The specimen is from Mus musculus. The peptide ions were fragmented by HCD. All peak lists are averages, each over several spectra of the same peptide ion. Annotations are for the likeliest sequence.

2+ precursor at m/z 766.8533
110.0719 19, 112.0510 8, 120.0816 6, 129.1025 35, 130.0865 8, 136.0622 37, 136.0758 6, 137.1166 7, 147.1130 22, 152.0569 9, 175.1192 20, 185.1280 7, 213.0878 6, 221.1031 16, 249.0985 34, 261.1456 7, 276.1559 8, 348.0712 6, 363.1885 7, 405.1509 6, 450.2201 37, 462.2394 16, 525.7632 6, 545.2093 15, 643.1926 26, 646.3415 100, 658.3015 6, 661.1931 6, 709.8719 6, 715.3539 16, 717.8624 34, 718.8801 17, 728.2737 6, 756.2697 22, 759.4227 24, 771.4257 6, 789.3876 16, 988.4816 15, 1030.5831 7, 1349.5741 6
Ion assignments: 110.0719 [imm(H)], 129.1025 [y1-H2O], 130.0865 [y1-NH3], 147.1130 [y1], 221.1031 [a2], 249.0985 [b2], 276.1559 [y2], 363.1885 [y3], 405.1509 [b4-H3PO4], 450.2201 [y4], 643.1926 [b6-H2O], 646.3415 [y6], 661.1931 [b6], 717.8624 [precursor-H3PO4²⁺], 756.2697 [b7-H2O], 759.4227 [y7], 789.3876 [b8-H3PO4], 1030.5831 [y10]
Interpretation: Q[-17.0265]HSS[+79.9663]GTLLPVSSEK (confidence 60%); Q[-17.0265]HS[+79.9663]SGTLLPVSSEK (confidence 40%)
Taxon: Mus musculus